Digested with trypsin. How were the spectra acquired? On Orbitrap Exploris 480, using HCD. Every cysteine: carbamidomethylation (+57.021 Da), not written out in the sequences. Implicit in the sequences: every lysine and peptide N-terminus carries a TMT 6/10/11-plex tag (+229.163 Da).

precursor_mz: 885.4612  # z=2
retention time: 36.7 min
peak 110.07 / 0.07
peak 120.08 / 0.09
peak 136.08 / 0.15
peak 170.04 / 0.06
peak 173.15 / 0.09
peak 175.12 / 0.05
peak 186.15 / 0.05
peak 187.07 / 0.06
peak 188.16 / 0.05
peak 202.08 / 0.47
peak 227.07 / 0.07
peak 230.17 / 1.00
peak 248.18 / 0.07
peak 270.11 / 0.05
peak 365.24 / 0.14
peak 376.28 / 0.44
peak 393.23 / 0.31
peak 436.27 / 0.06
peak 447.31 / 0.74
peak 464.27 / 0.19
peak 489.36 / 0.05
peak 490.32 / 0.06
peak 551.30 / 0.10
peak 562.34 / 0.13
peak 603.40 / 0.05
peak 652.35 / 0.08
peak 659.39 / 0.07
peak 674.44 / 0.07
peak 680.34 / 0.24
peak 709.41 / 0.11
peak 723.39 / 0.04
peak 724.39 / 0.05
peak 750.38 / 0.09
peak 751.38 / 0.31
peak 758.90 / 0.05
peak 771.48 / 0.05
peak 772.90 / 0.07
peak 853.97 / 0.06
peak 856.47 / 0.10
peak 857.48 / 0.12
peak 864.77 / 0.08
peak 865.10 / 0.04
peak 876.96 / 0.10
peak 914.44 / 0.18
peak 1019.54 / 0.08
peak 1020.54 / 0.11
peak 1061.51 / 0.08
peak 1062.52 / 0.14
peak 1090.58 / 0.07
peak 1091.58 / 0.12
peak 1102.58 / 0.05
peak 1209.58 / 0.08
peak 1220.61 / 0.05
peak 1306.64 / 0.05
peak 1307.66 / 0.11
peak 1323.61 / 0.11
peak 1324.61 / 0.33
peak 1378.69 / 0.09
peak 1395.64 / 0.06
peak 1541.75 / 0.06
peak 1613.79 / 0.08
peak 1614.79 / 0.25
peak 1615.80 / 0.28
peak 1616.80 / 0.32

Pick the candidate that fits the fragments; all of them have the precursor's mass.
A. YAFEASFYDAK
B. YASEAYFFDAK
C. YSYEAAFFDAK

The peptide is YASEAYFFDAK (B). b and y ions matched: 7 for A, 16 for B and 9 for C.

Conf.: almost certain, 99%
Assigned peaks: 120.08 = immonium F; 136.08 = immonium Y; 187.07 = int. DA; 230.17 = whole tag; 365.24 = a1; 376.28 = y1; 393.23 = b1; 436.27 = a2; 447.31 = y2; 464.27 = b2; 551.30 = b3; 562.34 = y3; 652.35 = a4; 680.34 = b4; 709.41 = y4; 723.39 = a5; 751.38 = b5; 856.47 = y5; 914.44 = b6; 1019.54 = y6; 1061.51 = b7; 1090.58 = y7; 1306.64 = y9; 1323.61 = b9